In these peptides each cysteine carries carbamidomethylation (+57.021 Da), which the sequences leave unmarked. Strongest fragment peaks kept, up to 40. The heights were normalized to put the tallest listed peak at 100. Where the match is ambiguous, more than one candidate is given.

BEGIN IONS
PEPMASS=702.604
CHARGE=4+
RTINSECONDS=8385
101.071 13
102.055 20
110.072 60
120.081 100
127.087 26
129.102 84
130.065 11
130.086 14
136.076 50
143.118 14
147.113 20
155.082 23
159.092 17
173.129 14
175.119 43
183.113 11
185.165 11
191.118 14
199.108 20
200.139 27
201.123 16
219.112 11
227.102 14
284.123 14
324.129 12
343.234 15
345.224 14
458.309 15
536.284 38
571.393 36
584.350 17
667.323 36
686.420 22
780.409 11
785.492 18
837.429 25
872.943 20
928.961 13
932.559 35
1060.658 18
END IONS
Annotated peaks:
  175.119 y1
  345.224 y3
  458.309 y4
  571.393 y5
  686.420 y6
  785.492 y7
  932.559 y8
  1060.658 y9
  872.943 y15++
  536.284 b5
  667.323 b6
  780.409 b7
  837.429 b8
  928.961 y16-NH3++
  185.165 a2
  127.087 internal GP-CO
  155.082 internal GP
  199.108 internal PE-CO
  227.102 internal PE
  284.123 internal GPE
  324.129 internal DHA
  102.055 imm(E)
  110.072 imm(H)
  120.081 imm(F)
Best hit: VLDHAMIGPEGTDNCHKFVDILGLR (near certain)
Mods: only the fixed ones
Molecular formula: C122H195N35O37S2
Calculated monoisotopic mass: 2806.3895 Da
Share of listed intensity explained: 65%

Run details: Sample: Homo sapiens. The digest was prepared with trypsin. Peptide fragmentation: HCD.